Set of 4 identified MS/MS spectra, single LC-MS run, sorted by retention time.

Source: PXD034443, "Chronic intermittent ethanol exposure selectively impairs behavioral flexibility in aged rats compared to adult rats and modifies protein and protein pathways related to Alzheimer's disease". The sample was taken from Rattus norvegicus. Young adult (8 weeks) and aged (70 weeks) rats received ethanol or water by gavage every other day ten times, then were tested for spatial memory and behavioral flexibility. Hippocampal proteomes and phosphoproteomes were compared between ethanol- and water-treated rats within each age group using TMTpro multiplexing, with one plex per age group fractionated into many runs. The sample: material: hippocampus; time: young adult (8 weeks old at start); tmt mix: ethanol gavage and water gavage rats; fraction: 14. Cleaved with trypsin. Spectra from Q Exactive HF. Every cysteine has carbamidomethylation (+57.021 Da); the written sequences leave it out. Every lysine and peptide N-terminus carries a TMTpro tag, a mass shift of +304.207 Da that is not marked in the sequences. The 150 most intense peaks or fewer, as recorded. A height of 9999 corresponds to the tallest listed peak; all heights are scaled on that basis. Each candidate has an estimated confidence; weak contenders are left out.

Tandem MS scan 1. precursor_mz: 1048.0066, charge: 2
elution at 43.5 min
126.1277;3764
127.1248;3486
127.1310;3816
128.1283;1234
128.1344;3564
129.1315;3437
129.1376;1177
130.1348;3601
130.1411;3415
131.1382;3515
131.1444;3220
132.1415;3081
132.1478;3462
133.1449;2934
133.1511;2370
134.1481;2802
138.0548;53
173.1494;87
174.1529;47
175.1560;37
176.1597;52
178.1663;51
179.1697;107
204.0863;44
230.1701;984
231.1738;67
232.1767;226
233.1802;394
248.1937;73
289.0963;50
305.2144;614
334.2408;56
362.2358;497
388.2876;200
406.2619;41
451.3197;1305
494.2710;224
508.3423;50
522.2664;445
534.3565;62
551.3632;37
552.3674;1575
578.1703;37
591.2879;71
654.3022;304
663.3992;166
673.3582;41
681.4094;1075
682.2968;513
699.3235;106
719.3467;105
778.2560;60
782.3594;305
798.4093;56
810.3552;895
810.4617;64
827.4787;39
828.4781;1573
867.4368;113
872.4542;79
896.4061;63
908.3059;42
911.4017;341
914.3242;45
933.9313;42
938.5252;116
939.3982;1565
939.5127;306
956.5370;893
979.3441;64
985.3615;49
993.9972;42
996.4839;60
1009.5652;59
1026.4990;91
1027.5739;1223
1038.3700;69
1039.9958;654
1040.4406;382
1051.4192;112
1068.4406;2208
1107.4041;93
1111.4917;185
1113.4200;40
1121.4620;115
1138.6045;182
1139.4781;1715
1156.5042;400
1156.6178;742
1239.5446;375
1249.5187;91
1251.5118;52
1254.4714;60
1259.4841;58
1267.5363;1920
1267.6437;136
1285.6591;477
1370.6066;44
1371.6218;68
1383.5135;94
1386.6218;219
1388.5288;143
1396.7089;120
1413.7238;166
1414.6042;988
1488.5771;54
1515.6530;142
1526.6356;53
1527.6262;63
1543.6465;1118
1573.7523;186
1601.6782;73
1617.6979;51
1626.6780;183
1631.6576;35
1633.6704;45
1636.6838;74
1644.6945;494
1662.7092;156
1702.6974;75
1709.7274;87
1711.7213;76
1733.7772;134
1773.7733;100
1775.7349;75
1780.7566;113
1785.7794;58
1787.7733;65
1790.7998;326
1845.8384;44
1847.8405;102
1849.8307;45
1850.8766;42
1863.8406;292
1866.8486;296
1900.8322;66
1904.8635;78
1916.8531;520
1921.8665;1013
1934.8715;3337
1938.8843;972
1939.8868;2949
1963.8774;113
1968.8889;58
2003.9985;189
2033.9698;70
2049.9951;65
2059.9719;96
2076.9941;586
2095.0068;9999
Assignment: GCCQEEAQFETK
Estimated confidence: 99%
Molecular formula: C75[13C]14H141N19[15N]4O30S2 | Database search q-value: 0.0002 | Precursor neutral mass: 2093.999 Da
Assigned peaks:
reporter ion 126.13
reporter ion 127.12
reporter ion 127.13
reporter ion 128.13
reporter ion 128.13
reporter ion 129.13
reporter ion 129.14
reporter ion 130.13
reporter ion 130.14
reporter ion 131.14
reporter ion 131.14
reporter ion 132.14
reporter ion 132.15
reporter ion 133.14
reporter ion 133.15
reporter ion 134.15
internal CQ 289.10
intact tag 305.21
a1 334.24
b1 362.24
y1 451.32
a2 494.27
b2 522.27
y2-H2O 534.36
y2 552.37
internal CCQE 578.17
a3 654.30
y3-H2O 663.40
y3 681.41
b3 682.30
a4 782.36
b4 810.36
y4-H2O 810.46
y4 828.48
a5 911.40
y5-H2O 938.53
b5 939.40
y5-NH3 939.51
y5 956.54
y6-H2O 1009.57
y6 1027.57
a6 1040.44
b6-NH3 1051.42
b6 1068.44
b7-H2O 1121.46
y7-H2O 1138.60
b7 1139.48
y7 1156.62
a8 1239.54
b8-H2O 1249.52
b8 1267.54
y8-H2O 1267.64
y8 1285.66
y9 1413.72
b9 1414.60
a10 1515.65
b10 1543.65
y10 1573.75
b11-H2O 1626.68
b11 1644.69
y11 1733.78
prec 2095.01

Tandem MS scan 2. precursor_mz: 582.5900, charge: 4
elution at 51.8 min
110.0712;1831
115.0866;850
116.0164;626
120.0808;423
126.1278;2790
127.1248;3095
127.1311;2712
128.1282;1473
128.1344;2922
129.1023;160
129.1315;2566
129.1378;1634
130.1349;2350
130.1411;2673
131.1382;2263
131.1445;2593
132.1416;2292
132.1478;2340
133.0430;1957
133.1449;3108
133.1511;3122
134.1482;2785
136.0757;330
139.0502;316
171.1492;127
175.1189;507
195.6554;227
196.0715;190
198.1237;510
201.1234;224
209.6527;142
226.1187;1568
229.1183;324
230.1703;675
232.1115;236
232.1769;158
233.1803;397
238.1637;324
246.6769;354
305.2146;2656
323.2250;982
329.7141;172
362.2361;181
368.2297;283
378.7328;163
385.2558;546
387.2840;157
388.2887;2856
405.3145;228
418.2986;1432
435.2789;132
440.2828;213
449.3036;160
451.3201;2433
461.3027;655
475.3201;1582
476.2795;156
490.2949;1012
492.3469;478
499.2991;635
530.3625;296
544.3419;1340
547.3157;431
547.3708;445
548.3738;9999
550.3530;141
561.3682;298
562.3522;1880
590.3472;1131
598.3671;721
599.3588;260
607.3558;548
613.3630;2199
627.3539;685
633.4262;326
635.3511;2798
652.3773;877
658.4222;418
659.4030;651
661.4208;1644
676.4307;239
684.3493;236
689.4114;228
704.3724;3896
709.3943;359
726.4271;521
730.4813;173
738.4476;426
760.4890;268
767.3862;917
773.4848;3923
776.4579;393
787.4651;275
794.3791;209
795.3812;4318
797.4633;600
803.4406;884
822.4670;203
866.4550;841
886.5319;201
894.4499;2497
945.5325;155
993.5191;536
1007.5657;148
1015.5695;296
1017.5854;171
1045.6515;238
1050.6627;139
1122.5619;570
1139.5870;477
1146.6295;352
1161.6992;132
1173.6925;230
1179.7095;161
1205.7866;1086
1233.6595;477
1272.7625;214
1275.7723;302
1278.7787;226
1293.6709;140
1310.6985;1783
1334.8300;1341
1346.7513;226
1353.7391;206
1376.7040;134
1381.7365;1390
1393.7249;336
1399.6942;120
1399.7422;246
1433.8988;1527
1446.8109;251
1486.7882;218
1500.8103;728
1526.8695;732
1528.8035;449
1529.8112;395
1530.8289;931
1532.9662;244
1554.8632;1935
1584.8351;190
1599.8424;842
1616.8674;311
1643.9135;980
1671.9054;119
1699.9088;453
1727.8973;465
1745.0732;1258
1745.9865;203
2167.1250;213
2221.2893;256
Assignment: LGCCVVEKPQPK
Estimated confidence: 99%
Molecular formula: C84[13C]21H178N20[15N]6O27S2 | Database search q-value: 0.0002 | Precursor neutral mass: 2326.331 Da
Assigned peaks:
reporter ion 126.13
reporter ion 127.12
reporter ion 127.13
reporter ion 128.13
reporter ion 128.13
reporter ion 129.13
reporter ion 129.14
reporter ion 130.13
reporter ion 130.14
reporter ion 131.14
reporter ion 131.14
reporter ion 132.14
reporter ion 132.15
imm C(cam) 133.04
reporter ion 133.14
reporter ion 133.15
reporter ion 134.15
intact tag 305.21
y4-NH3++ 378.73
b1 418.30
y1 451.32
b2 475.32
y2-H2O 530.36
y2 548.37
a3 607.36
b3 635.35
y3-H2O 658.42
y3-NH3 659.40
internal VEK 661.42
y3 676.43
internal VVEK 760.49
a4 767.39
y4 773.48
internal EKPQ 787.47
b4 795.38
a5 866.46
b5 894.45
b6 993.52
b7 1122.56
y5 1205.79
y6 1334.83
y7 1433.90
a8 1526.87
y8 1532.97
b8 1554.86

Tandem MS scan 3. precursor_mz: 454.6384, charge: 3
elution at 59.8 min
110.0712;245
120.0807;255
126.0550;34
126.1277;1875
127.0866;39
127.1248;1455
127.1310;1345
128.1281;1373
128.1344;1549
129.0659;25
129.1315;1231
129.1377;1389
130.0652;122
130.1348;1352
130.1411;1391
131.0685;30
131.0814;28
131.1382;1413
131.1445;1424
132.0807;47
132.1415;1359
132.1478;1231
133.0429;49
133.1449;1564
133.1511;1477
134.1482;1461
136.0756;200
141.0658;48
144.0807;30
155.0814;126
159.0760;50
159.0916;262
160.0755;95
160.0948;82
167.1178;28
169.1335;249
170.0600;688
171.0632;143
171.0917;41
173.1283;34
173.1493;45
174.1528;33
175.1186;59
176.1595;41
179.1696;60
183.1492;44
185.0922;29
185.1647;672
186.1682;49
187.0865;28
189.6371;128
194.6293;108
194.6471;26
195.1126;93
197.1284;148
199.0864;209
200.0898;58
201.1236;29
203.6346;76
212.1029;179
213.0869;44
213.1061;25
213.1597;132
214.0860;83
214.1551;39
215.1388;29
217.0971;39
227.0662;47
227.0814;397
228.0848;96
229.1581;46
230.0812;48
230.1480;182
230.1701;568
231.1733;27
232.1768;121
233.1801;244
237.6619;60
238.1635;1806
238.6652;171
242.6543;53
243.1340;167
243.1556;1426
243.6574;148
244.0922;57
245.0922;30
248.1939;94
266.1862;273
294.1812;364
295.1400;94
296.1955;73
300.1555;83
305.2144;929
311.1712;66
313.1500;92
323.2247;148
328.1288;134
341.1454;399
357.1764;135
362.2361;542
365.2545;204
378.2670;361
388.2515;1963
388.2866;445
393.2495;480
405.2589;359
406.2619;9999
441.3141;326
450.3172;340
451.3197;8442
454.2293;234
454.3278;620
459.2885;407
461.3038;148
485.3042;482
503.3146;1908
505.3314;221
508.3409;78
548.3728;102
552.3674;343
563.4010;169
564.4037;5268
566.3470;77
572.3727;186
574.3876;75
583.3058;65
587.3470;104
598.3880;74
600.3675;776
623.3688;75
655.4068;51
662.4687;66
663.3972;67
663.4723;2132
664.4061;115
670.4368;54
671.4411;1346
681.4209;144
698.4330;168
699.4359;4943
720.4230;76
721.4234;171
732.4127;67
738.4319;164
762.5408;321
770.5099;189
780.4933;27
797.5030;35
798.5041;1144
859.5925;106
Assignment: TPPVVIK
Estimated confidence: 99%
Molecular formula: C52[13C]14H114N10[15N]4O15 | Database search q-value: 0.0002 | Precursor neutral mass: 1360.893 Da
Assigned peaks:
reporter ion 126.13
reporter ion 127.12
reporter ion 127.13
reporter ion 128.13
reporter ion 128.13
reporter ion 129.13
reporter ion 129.14
reporter ion 130.13
reporter ion 130.14
reporter ion 131.14
reporter ion 131.14
reporter ion 132.14
reporter ion 132.15
reporter ion 133.14
reporter ion 133.15
reporter ion 134.15
internal PP-CO 167.12
internal PV-CO 169.13
internal VI-CO 185.16
internal VI-CO isotope 186.17
internal PP 195.11
internal PV 197.13
internal VI 213.16
internal PPV 294.18
internal PVV 296.20
intact tag 305.21
a1 378.27
internal PPVV 393.25
b1 406.26
y1 451.32
b2-H2O 485.30
b2 503.31
y2 564.40
a3 572.37
b3 600.37
y3 663.47
a4 671.44
b4-H2O 681.42
b4 699.44
y4 762.54
a5 770.51
b5-H2O 780.49
b5 798.50
y5 859.59

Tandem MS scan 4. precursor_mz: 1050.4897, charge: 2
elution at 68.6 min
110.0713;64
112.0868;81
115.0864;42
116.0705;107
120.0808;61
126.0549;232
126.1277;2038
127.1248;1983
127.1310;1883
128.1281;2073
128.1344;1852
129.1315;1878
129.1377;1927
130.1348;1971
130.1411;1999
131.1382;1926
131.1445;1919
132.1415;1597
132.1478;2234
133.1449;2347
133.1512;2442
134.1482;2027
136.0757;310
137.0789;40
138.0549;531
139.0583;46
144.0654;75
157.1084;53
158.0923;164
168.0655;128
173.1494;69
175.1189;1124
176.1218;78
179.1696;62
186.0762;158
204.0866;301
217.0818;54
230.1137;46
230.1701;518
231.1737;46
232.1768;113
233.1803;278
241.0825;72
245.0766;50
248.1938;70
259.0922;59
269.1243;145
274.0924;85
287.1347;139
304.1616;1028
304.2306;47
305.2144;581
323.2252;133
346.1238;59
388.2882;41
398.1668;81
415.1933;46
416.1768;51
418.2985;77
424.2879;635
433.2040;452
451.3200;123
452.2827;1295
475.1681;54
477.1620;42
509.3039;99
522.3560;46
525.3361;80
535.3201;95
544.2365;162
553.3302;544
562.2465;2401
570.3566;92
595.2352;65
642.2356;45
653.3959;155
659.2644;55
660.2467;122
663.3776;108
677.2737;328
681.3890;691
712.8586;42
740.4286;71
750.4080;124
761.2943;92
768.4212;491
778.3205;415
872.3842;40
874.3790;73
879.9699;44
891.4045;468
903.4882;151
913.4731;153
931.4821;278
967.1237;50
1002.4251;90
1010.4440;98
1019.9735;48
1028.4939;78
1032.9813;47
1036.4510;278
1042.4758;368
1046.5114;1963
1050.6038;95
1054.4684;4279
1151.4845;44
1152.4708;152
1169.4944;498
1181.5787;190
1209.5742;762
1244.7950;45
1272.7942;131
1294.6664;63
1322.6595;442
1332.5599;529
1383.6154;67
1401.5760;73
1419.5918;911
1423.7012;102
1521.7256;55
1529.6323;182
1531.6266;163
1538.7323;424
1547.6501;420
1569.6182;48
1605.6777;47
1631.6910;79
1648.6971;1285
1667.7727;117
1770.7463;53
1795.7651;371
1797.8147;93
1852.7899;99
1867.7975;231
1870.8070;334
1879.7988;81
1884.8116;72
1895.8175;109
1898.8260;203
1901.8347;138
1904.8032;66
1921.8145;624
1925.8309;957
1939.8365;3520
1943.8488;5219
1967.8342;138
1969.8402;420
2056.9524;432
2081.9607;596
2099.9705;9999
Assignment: FTQSYDYLTDEEER
Estimated confidence: 99%
Molecular formula: C86[13C]7H135N19[15N]2O34 | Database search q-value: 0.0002 | Precursor neutral mass: 2098.965 Da
Assigned peaks:
imm R-NH3 112.09
imm F 120.08
reporter ion 126.13
reporter ion 127.12
reporter ion 127.13
reporter ion 128.13
reporter ion 128.13
reporter ion 129.13
reporter ion 129.14
reporter ion 130.13
reporter ion 130.14
reporter ion 131.14
reporter ion 131.14
reporter ion 132.14
reporter ion 132.15
reporter ion 133.14
reporter ion 133.15
reporter ion 134.15
imm Y 136.08
imm Y isotope 137.08
y1-H2O 157.11
y1-NH3 158.09
y1 175.12
y1 isotope 176.12
internal TD 217.08
internal TQ 230.11
internal EE-H2O 241.08
internal DE 245.08
internal EE 259.09
y2-NH3 287.13
y2 304.16
intact tag 305.21
internal TDE 346.12
y3-H2O 415.19
y3-NH3 416.18
a1 424.29
y3 433.20
b1 452.28
internal TDEE 475.17
a2 525.34
b2-H2O 535.32
y4-H2O 544.24
b2 553.33
y4 562.25
a3 653.40
y5-H2O 659.26
y5-NH3 660.25
b3-H2O 663.38
y5 677.27
b3 681.39
a4 740.43
b4-H2O 750.41
y6-NH3 761.29
b4 768.42
y6 778.32
y7-NH3 874.38
y7 891.40
a5 903.49
b5-H2O 913.47
b5 931.48
b6-H2O 1028.49
y8-H2O 1036.45
b6 1046.51
y8 1054.47
y9-H2O 1151.48
y9-NH3 1152.47
y9 1169.49
a7 1181.58
b7 1209.57
a8 1294.67
b8 1322.66
y10 1332.56
y11-H2O 1401.58
y11 1419.59
b9 1423.70
y12-H2O 1529.63
b10 1538.73
y12 1547.65
y13 1648.70
b11 1667.77
prec 2099.97